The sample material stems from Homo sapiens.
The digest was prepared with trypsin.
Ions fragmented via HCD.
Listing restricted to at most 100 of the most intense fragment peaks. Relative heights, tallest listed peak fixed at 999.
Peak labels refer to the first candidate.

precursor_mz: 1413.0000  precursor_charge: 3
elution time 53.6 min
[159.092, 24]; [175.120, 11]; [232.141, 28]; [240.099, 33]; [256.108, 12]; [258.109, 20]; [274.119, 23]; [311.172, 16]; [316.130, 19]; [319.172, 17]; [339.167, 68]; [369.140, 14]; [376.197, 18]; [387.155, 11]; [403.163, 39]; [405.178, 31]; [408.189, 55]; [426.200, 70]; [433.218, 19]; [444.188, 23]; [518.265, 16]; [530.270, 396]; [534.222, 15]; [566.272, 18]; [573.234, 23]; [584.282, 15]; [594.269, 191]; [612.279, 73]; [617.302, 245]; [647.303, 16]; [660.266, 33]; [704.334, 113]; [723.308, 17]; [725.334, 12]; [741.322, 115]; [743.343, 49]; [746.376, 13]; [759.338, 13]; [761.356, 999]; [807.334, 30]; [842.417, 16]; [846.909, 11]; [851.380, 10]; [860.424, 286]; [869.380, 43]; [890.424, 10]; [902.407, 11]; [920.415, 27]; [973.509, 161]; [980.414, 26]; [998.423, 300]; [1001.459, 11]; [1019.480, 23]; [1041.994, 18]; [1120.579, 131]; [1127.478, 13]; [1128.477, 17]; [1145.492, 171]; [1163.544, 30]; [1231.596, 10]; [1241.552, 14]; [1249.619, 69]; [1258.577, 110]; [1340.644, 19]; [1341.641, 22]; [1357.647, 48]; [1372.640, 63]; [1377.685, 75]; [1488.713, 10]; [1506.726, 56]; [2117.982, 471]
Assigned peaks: 175.12 [y1 +R], 232.14 [y2 +G], 319.17 [y3 +S], 376.20 [y4 +G], 433.22 [y5 +G], 530.27 [y6 +P], 617.30 [y7 +S], 704.33 [y8 +S], 761.36 [y9 +G], 860.42 [y10 +V], 973.51 [y11 +L], 1120.58 [y12 +F], 1249.62 [y13 +E], 1377.69 [y14 +Q], 1506.73 [y15 +E], 846.91 [y16^2 +W], 890.42 [y17^2 +S], 743.34 [y9-18], 842.42 [y10-18], 1231.60 [y13-18], 1488.71 [y15-18], 2117.98 [y20-17], 1357.65 [b25-17^2], 240.10 [internal EQ-18], 256.11 [internal SW-18], 258.11 [internal EQ], 274.12 [internal SW], 316.13 [internal WE], 369.14 [internal EQE-18], 387.16 [internal EQE], 403.16 [internal SWE], 405.18 [internal QEF], 444.19 [internal WEQ], 518.27 [internal QEFL], 534.22 [internal EQEF], 573.23 [internal WEQE], 159.09 [immonium W]
Candidate: TPPPRPSPLEAGSDGC[Carbamidomethyl]EEPKQQVSWEQEFLVGSSPGGSGR
Assignment confidence: probable
Elemental formula: C181H278N52O64S | Precursor error: -0.9 ppm | Intensity explained: 68% | From protein: Spindlin interactor and repressor of chromatin-binding protein (SPINDOC, Q9BUA3) | Organism: Homo sapiens | Precursor neutral mass: 4235.978 Da